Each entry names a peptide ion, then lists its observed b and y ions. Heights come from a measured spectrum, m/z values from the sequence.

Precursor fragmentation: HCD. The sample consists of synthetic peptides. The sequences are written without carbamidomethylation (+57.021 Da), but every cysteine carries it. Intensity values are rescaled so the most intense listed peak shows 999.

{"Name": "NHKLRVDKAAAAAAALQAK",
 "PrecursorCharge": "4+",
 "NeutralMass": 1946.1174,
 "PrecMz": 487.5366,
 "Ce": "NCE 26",
 "mz": [147.113, 217.135, 218.150, 230.150, 252.109, 265.668, 301.187, 325.198, 336.706, 346.208, 354.877, 372.224, 378.556, 380.204, 402.235, 407.743, 425.914, 432.246, 449.593, 459.293, 473.272, 478.780, 496.293, 496.951, 523.314, 530.330, 531.812, 534.646, 566.012, 567.331, 577.332, 600.341, 601.367, 602.849, 611.699, 638.368, 672.404, 673.886, 709.405, 743.441, 744.923, 801.465, 814.478, 863.485],
 "height": [98, 19, 88, 43, 177, 96, 194, 17, 149, 152, 13, 55, 80, 21, 328, 10, 686, 35, 829, 628, 593, 77, 44, 196, 58, 999, 117, 24, 199, 319, 39, 20, 934, 421, 61, 556, 432, 472, 200, 115, 130, 30, 20, 20],
 "ion": ["y1", "b5+++", "y2", "y4++", "b2", "y5++", "y6++", "b5++", "y7++", "y3", "b9+++", "y8++", "b10+++", "b3", "b11+++", "y9++", "b12+++", "b7++", "b13+++", "y4", "b14+++", "y11++", "b8++", "b15+++", "y16+++", "y5", "b9++", "b16+++", "y17+++", "b10++", "b17+++", "y13++", "y6", "b11++", "y18+++", "b12++", "y7", "b13++", "b14++", "y8", "b15++", "b16++", "y9", "b7"]}

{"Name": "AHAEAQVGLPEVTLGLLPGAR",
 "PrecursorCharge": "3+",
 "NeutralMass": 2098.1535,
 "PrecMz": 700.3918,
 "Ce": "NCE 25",
 "mz": [209.103, 354.177, 382.688, 400.230, 439.230, 449.279, 513.314, 552.278, 601.812, 608.279, 611.861, 626.398, 652.336, 683.420, 707.347, 708.878, 737.388, 764.369, 793.930, 796.504, 850.473, 877.453, 897.552, 996.620, 1103.548, 1202.616, 1222.715],
 "height": [32, 24, 62, 544, 43, 32, 279, 69, 104, 66, 478, 175, 245, 999, 95, 57, 282, 205, 132, 215, 59, 679, 211, 56, 74, 50, 177],
 "ion": ["b2", "b7++", "b8++", "y4", "b9++", "y9++", "y5", "b11++", "b12++", "b6", "y12++", "y6", "b13++", "y7", "b7", "b14++", "b15++", "b8", "b16++", "y8", "b17++", "b9", "y9", "y10", "b11", "b12", "y12"]}

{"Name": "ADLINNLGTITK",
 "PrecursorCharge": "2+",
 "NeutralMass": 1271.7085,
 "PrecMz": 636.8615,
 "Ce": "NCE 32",
 "mz": [147.113, 187.071, 248.160, 300.155, 361.245, 413.239, 462.292, 487.287, 519.314, 527.282, 543.830, 632.398, 641.325, 746.441, 754.409, 811.431, 860.484, 973.568, 1086.652, 1201.679],
 "height": [58, 107, 151, 591, 81, 42, 75, 21, 302, 10, 10, 157, 16, 210, 22, 3, 999, 351, 53, 9],
 "ion": ["y1", "b2", "y2", "b3", "y3", "b4", "y4", "y9++", "y5", "b5", "y10++", "y6", "b6", "y7", "b7", "b8", "y8", "y9", "y10", "y11"]}

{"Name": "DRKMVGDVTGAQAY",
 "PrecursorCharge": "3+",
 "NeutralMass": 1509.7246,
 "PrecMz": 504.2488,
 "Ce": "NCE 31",
 "mz": [182.081, 253.118, 344.184, 381.177, 400.230, 401.697, 451.232, 452.214, 501.755, 530.266, 531.271, 565.785, 629.814, 665.333, 687.361, 802.388, 824.378, 901.456, 1002.504, 1059.525, 1130.562],
 "height": [999, 257, 6, 4, 10, 22, 35, 22, 57, 206, 40, 250, 204, 51, 15, 59, 7, 32, 22, 18, 47],
 "ion": ["y1", "y2", "b6++", "y3", "b3", "b7++", "b8++", "y4", "b9++", "b10++", "b4", "b11++", "b12++", "b13++", "b6", "b7", "y8", "b8", "b9", "b10", "b11"]}

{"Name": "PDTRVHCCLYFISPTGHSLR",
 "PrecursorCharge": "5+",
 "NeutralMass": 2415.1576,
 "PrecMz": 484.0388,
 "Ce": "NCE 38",
 "mz": [175.119, 213.087, 256.477, 256.651, 285.156, 285.161, 288.203, 335.685, 342.813, 353.685, 375.235, 384.212, 427.728, 433.701, 470.236, 484.270, 512.294, 513.716, 569.304, 569.315, 651.790, 670.363, 706.363, 725.324, 767.416, 854.448, 866.394, 967.532, 1139.508, 1302.572],
 "height": [293, 91, 57, 120, 118, 118, 117, 266, 25, 226, 254, 965, 538, 428, 93, 70, 203, 999, 682, 682, 156, 732, 291, 26, 408, 335, 40, 35, 30, 21],
 "ion": ["y1", "b2", "y7+++", "y4++", "b5++", "y5++", "y2", "y6++", "b8+++", "b6++", "y3", "y7++", "y8++", "b7++", "b4", "y9++", "y4", "b8++", "b5", "y5", "b10++", "y6", "b6", "b11++", "y7", "y8", "b7", "y9", "b9", "b10"]}

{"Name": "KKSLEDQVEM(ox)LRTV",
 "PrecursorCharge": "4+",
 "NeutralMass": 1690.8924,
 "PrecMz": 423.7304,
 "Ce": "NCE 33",
 "mz": [118.086, 129.102, 219.134, 244.663, 257.197, 293.682, 310.175, 318.181, 351.195, 375.235, 382.702, 415.224, 457.313, 464.759, 488.319, 529.280, 586.356, 635.354, 701.383, 764.397, 829.441, 928.510],
 "height": [369, 999, 147, 20, 65, 14, 13, 38, 311, 564, 45, 400, 32, 186, 885, 81, 105, 540, 196, 130, 197, 26],
 "ion": ["y1", "b2++", "y2", "y4++", "b2", "b5++", "b8+++", "y5++", "b6++", "y3", "y6++", "b7++", "b4", "b8++", "y4", "b9++", "b5", "y5", "b6", "y6", "b7", "b8"]}

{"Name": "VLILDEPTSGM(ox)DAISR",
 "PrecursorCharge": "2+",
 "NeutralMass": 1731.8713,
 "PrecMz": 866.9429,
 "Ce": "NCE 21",
 "mz": [175.119, 213.160, 262.151, 326.244, 375.235, 439.328, 446.272, 525.748, 554.355, 561.299, 590.269, 647.783, 683.397, 704.325, 708.334, 760.867, 765.356, 780.450, 817.409, 852.388, 881.498, 953.436, 968.530, 1025.551, 1050.488, 1172.587, 1179.531, 1287.614, 1294.558, 1358.651, 1407.642, 1471.735, 1520.726, 1558.767],
 "height": [31, 196, 177, 375, 51, 181, 30, 36, 206, 34, 27, 15, 527, 277, 20, 424, 121, 18, 37, 92, 37, 41, 39, 8, 999, 13, 201, 12, 307, 24, 140, 54, 20, 10],
 "ion": ["y1", "b2", "y2", "b3", "y3", "b4", "y4", "y10++", "b5", "y5", "y11++", "y12++", "b6", "y13++", "y6", "y14++", "y7", "b7", "y15++", "y8", "b8", "y9", "b9", "b10", "y10", "b11", "y11", "b12", "y12", "b13", "y13", "b14", "y14", "b15"]}

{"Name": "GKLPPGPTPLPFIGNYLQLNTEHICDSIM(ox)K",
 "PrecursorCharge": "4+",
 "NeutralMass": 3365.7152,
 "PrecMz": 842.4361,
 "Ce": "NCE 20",
 "mz": [147.113, 186.124, 299.208, 374.721, 396.261, 423.248, 479.790, 494.264, 528.316, 550.335, 573.280, 601.850, 625.281, 627.634, 658.392, 665.648, 682.303, 684.656, 686.903, 722.350, 738.845, 743.924, 748.435, 802.874, 803.724, 825.456, 845.488, 859.416, 873.770, 881.998, 940.948, 946.027, 958.572, 987.504, 991.161, 997.969, 1023.512, 1026.480, 1061.207, 1083.022, 1156.556, 1202.693, 1205.083, 1315.777, 1372.799],
 "height": [23, 209, 75, 17, 50, 60, 209, 78, 119, 30, 33, 239, 42, 44, 480, 54, 125, 41, 197, 124, 212, 117, 126, 384, 891, 368, 37, 708, 82, 145, 237, 60, 573, 24, 23, 285, 101, 999, 28, 232, 105, 156, 362, 41, 34],
 "ion": ["y1", "b2", "b3", "b8++", "b4", "b9++", "b10++", "y4", "b11++", "b6", "y14+++", "b12++", "y10++", "y15+++", "b13++", "y16+++", "y11++", "y17+++", "b14++", "y18+++", "y12++", "b15++", "b8", "y13++", "y20+++", "b16++", "b9", "y14++", "y22+++", "b17++", "y15++", "b18++", "b10", "b27+++", "y26+++", "y16++", "y27+++", "y17++", "y28+++", "y18++", "y19++", "b12", "y20++", "b13", "b14"]}

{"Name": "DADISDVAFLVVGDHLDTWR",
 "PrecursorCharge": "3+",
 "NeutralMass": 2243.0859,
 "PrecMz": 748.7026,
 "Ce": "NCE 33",
 "mz": [175.119, 187.071, 302.098, 361.198, 414.212, 415.182, 462.246, 471.725, 500.236, 549.770, 577.273, 599.304, 617.241, 655.846, 690.357, 716.310, 729.380, 764.899, 814.433, 827.416, 871.947, 915.463, 942.443, 942.455, 972.005, 999.464, 1029.518, 1098.533, 1197.601, 1310.685, 1457.754, 1528.791],
 "height": [55, 430, 999, 30, 22, 48, 179, 6, 46, 115, 74, 93, 7, 102, 65, 6, 110, 101, 46, 284, 36, 118, 74, 74, 14, 479, 17, 469, 312, 150, 72, 32],
 "ion": ["y1", "b2", "b3", "y2", "y6++", "b4", "y3", "y7++", "y8++", "y9++", "y4", "y10++", "b6", "y11++", "y5", "b7", "y12++", "y13++", "y14++", "y6", "y15++", "y16++", "y7", "b18++", "y17++", "y8", "y18++", "y9", "y10", "y11", "y12", "y13"]}

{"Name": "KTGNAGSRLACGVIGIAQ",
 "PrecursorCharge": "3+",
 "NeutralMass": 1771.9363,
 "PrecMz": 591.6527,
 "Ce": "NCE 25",
 "mz": [147.076, 218.114, 331.198, 388.219, 501.303, 587.293, 636.828, 693.370, 721.880, 778.422, 813.941],
 "height": [688, 481, 14, 29, 19, 30, 195, 221, 574, 999, 961],
 "ion": ["y1", "y2", "y3", "y4", "y5", "b12++", "b13++", "b14++", "b15++", "b16++", "b17++"]}

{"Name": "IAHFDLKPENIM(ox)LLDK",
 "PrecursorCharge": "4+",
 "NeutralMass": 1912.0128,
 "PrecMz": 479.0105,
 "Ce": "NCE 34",
 "mz": [147.113, 185.128, 244.658, 262.140, 292.645, 318.175, 322.187, 374.717, 375.224, 389.205, 406.225, 461.761, 469.256, 482.262, 488.308, 526.282, 544.786, 576.971, 583.304, 584.283, 600.650, 608.834, 635.343, 639.846, 665.376, 697.367, 713.363, 748.427, 796.424, 825.462, 826.447, 862.470, 991.513, 1051.557, 1088.566, 1165.600],
 "height": [437, 48, 12, 999, 23, 29, 476, 69, 710, 18, 19, 27, 146, 22, 904, 135, 63, 36, 489, 612, 50, 13, 465, 246, 16, 377, 54, 36, 45, 94, 38, 29, 17, 40, 63, 35],
 "ion": ["y1", "b2", "y4++", "y2", "b5++", "y5++", "b3", "y6++", "y3", "b10+++", "y10+++", "b8++", "b4", "y12+++", "y4", "b9++", "y9++", "y14+++", "b10++", "b5", "y15+++", "y10++", "y5", "b11++", "y11++", "b6", "b12++", "y6", "y13++", "b7", "b14++", "y7", "y8", "b9", "y9", "b10"]}

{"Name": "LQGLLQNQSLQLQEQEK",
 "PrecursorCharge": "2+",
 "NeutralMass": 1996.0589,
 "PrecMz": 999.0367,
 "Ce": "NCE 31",
 "mz": [147.113, 242.150, 276.155, 299.171, 404.214, 412.255, 525.340, 533.257, 653.398, 661.315, 736.871, 767.441, 774.399, 793.413, 878.465, 895.500, 902.458, 982.532, 1015.542, 1095.616, 1102.574, 1223.674, 1230.632, 1336.758, 1344.675, 1472.734, 1585.818, 1698.902, 1755.924],
 "height": [87, 607, 143, 999, 172, 510, 133, 404, 74, 385, 25, 66, 530, 36, 107, 75, 371, 61, 232, 76, 539, 55, 229, 37, 559, 341, 280, 28, 107],
 "ion": ["y1", "b2", "y2", "b3", "y3", "b4", "b5", "y4", "b6", "y5", "y12++", "b7", "y6", "y13++", "y15++", "b8", "y7", "b9", "y8", "b10", "y9", "b11", "y10", "b12", "y11", "y12", "y13", "y14", "y15"]}